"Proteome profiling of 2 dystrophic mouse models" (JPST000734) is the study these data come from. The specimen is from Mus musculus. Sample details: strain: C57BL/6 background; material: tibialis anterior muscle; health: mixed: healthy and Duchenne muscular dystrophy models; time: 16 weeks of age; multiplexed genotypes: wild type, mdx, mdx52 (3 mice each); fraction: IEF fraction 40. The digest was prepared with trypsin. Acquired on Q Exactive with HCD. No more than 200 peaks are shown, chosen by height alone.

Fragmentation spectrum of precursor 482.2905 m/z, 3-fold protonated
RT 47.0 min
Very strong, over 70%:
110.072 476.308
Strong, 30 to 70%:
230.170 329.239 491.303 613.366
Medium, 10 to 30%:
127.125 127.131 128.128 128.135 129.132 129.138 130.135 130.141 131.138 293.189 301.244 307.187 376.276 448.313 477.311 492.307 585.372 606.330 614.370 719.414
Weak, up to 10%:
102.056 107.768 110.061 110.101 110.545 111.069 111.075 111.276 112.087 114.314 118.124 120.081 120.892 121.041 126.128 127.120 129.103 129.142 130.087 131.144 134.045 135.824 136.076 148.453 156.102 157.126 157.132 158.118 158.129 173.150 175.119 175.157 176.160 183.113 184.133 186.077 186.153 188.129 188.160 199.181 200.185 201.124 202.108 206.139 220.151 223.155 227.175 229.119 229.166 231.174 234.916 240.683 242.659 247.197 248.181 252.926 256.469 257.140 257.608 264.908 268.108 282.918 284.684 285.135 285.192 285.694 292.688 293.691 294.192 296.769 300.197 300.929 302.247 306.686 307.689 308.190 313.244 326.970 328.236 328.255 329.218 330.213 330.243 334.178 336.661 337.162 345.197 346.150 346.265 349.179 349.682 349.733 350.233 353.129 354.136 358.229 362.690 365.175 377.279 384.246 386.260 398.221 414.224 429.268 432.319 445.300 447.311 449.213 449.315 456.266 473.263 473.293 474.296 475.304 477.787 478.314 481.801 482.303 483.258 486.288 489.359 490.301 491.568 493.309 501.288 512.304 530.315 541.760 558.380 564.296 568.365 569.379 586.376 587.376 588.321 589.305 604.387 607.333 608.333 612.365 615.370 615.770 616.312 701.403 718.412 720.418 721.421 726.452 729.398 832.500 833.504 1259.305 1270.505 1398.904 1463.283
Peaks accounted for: 134.045 [y1] | 491.303 [y2] | 606.330 [y3] | 719.414 [y4] | 832.500 [y5] | 329.239 [b1] | 476.308 [b2] | 613.366 [b3] | 307.187 [b3^2] | 726.452 [b4] | 477.787 [b6^2] | 473.293 [y2-18] | 588.321 [y3-18] | 589.305 [y3-17] | 701.403 [y4-18] | 301.244 [a1] | 448.313 [a2] | 585.372 [a3] | 199.181 [IL-28 internal] | 201.124 [LD-28 internal] | 227.175 [IL internal] | 229.119 [LD internal] | 257.140 [FH-28 internal] | 285.135 [FH internal] | 398.221 [FHI internal] | 586.376 [LDK[TMT6plex] internal] | 110.072 [imm. H] | 120.081 [imm. F] | 230.170 [cleaved tag] | 126.128 [reporter ion] | 127.120 [reporter ion] | 127.125 [reporter ion] | 127.131 [reporter ion] | 128.128 [reporter ion] | 128.135 [reporter ion] | 129.132 [reporter ion] | 129.138 [reporter ion] | 129.142 [reporter ion] | 130.135 [reporter ion] | 130.141 [reporter ion] | 131.138 [reporter ion] | 131.144 [reporter ion] | 200.185 [IL-28 internal isotope] | 231.174 [cleaved tag isotope] | 302.247 [a1 isotope] | 307.689 [b3^2 isotope] | 308.190 [b3^2 2nd isotope] | 330.243 [b1 isotope] | 449.315 [a2 isotope] | 474.296 [y2-18 isotope] | 477.311 [b2 isotope] | 478.314 [b2 2nd isotope] | 492.307 [y2 isotope] | 493.309 [y2 2nd isotope] | 587.376 [LDK[TMT6plex] internal isotope] | 607.333 [y3 isotope] | 608.333 [y3 2nd isotope] | 614.370 [b3 isotope] | 615.370 [b3 2nd isotope] | 720.418 [y4 isotope] | 721.421 [y4 2nd isotope] | 833.504 [y5 isotope]
Plausible peptides:
1) [TMT6plex]-VFHILDK[TMT6plex]D (99%)
Formula: C62[13C]8H111N13[15N]2O17; Monoisotopic mass: 1443.8491 Da; Precursor mass error: +0.4 ppm; Explained intensity: 83%; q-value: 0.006; Source protein: Parvalbumin alpha (Pvalb, P32848); Taxon: Mus musculus; Neutral mass: 1443.850 Da